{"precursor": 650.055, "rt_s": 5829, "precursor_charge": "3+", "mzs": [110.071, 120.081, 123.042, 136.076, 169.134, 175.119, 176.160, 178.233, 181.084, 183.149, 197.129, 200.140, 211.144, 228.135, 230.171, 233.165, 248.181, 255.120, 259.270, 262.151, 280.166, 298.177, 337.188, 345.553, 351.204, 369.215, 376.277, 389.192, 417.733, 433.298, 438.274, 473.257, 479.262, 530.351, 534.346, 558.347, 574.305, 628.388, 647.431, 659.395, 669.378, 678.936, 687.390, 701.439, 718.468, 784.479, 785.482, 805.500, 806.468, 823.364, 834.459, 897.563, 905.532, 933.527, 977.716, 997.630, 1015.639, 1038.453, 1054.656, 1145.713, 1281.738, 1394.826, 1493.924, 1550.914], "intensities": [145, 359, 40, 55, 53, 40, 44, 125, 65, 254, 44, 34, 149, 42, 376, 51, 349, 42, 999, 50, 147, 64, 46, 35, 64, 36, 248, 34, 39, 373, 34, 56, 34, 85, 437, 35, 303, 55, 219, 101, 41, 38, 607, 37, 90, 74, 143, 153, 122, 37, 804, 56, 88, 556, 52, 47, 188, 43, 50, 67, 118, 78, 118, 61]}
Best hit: [TMT6plex]-GGETIFVPLSALTGK[TMT6plex] [confident, 99%]
Elemental formula: C84[13C]8H152N18[15N]2O25
Theoretical neutral mass: 1947.1447 Da
Intensity explained: 63%
Bonds covered: 11 of 14
From protein: Translation initiation factor IF-2 (infB, P17889)
Location: 353-367
Ion assignments: [(120.081, "F immonium"), (169.134, "internal VP-CO"), (183.149, "internal PL-CO"), (197.129, "internal VP"), (211.144, "internal PL"), (230.171, "cleaved tag"), (280.166, "internal PLS-H2O"), (298.177, "internal PLS"), (369.215, "internal PLSA"), (376.277, "y1"), (433.298, "y2"), (473.257, "b3"), (534.346, "y3"), (574.305, "b4"), (647.431, "y4"), (659.395, "a5"), (669.378, "b5-H2O"), (687.390, "b5"), (701.439, "y5-NH3"), (718.468, "y5"), (805.500, "y6"), (806.468, "a6"), (834.459, "b6"), (905.532, "a7"), (933.527, "b7"), (997.630, "y8-H2O"), (1015.639, "y8")]

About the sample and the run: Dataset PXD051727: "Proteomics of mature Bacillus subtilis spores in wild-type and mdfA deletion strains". In terms of species, the sample is from Bacillus subtilis PY79. Sample conditions: strain: PY79; material: mature spores; extract: high pH reversed-phase peptide fraction; fraction: 7. Protease used: trypsin. Run on Orbitrap Fusion.